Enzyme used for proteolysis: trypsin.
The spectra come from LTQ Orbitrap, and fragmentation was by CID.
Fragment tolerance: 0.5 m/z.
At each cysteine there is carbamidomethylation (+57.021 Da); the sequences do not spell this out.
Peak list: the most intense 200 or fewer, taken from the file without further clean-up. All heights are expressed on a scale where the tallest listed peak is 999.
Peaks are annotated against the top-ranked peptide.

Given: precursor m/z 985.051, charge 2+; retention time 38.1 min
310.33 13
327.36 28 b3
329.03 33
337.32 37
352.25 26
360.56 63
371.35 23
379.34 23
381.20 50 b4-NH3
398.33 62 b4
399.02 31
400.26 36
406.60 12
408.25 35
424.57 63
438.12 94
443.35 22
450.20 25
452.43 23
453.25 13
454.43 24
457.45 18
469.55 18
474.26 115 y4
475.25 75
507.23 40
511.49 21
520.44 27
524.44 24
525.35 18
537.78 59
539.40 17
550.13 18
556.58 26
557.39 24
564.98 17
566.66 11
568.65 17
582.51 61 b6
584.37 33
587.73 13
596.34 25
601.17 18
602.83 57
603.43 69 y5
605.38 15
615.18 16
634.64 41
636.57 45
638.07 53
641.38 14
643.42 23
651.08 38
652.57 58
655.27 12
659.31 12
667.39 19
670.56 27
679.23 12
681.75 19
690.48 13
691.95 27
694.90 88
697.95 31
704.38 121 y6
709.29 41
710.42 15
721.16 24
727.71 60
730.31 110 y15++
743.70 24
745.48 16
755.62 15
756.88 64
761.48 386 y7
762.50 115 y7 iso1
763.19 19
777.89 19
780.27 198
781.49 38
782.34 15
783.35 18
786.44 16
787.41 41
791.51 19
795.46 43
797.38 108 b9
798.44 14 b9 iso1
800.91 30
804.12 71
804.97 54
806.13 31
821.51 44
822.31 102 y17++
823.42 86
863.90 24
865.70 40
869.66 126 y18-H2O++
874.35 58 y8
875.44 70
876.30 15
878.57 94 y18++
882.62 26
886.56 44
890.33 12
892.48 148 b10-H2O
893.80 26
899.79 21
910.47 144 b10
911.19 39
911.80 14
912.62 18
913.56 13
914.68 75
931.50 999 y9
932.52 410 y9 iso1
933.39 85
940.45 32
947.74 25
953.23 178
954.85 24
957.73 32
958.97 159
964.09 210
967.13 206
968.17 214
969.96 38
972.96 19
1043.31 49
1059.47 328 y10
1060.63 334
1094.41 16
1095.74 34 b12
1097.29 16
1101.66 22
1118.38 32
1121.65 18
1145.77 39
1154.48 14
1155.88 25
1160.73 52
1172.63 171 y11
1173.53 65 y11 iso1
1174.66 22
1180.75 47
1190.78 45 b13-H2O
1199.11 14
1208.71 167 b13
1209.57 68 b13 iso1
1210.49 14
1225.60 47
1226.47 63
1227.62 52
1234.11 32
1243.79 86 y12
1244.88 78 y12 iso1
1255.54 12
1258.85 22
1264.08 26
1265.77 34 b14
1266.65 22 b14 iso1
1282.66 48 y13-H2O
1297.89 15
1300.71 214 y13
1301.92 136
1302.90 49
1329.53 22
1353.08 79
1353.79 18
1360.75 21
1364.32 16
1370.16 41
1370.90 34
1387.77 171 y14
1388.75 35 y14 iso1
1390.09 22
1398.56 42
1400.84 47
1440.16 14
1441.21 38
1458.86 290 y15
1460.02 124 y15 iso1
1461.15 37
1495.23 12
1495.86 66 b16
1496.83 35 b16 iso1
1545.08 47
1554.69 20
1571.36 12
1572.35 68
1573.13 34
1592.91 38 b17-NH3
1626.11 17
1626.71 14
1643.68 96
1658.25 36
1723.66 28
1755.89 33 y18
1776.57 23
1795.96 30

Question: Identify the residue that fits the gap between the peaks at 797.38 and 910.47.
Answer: Between the peaks lies a gap of 113.09, matching leucine or isoleucine (L/I), for which the residue mass is 113.08.

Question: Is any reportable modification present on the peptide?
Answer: No, there is none to report.

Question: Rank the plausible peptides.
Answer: NVLAIASGALKGLGTENNAR, probability 99%

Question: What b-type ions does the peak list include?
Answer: b3, b4, b6, b9, b10, b12, b13, b14 and b16.

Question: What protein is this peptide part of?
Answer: Glycerol-3-phosphate dehydrogenase [NAD(+)], glycosomal (GPD, P90593), residues 204 to 223.